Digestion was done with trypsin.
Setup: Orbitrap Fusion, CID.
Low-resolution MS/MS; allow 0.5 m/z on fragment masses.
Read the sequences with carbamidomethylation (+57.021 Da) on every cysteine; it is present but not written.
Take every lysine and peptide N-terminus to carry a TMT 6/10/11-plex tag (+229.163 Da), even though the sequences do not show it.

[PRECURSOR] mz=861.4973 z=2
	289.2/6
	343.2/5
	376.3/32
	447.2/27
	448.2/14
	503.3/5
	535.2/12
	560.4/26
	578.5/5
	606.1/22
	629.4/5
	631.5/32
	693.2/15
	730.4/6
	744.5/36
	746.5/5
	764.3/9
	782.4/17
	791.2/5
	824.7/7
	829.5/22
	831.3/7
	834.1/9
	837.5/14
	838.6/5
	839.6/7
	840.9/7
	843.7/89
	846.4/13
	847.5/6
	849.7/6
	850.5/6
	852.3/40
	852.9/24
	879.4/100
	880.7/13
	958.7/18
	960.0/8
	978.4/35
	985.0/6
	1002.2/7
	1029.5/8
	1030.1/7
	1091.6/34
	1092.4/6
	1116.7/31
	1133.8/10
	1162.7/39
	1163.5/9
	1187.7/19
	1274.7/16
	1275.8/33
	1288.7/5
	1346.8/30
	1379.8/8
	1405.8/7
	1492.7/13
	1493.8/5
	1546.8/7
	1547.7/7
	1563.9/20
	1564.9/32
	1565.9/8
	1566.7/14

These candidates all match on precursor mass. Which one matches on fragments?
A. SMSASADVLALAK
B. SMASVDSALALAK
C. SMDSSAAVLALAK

A - SMSASADVLALAK.

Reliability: 0.99
Peaks accounted for: y1 376.3, y2 447.2, y3 560.4, y4 631.5, y5 744.5, y6 843.7, y7 958.7, y8 1029.5, y9 1116.7, y10 1187.7, y11 1274.7, y12 1405.8, b2 448.2, b3 535.2, b4 606.1, b5 693.2, b6 764.3, b7 879.4, b8 978.4, b9 1091.6, b10 1162.7, b11 1275.8, b12 1346.8, b6-H2O 746.5, a1 289.2, precursor-H2O²⁺ 852.3, b10 13C 1163.5